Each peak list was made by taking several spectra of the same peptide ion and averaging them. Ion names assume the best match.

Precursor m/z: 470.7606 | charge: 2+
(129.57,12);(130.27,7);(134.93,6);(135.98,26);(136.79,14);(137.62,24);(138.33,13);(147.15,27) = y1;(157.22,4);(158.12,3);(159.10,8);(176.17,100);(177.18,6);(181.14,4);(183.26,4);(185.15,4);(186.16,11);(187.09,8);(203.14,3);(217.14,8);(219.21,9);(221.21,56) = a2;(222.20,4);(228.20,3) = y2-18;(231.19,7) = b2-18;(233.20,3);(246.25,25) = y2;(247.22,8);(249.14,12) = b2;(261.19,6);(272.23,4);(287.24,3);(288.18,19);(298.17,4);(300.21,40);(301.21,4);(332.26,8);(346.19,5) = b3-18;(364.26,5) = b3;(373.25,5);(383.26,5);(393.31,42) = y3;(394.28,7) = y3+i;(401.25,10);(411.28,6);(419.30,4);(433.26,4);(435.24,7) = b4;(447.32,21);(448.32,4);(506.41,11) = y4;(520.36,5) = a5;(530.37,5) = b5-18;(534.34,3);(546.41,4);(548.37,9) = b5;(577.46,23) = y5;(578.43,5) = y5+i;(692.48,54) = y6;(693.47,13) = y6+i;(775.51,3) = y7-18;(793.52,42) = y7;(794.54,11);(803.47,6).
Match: FTDAIFVK
Confidence in the match: confident, 99%
PTMs: none
Bond coverage: 7 of 7
Residues whose order the peaks leave open: none

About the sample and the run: Species of origin: Zea mays. Fragmentation was carried out by HCD. Fragments were measured at unit resolution, so match them within 0.5 m/z.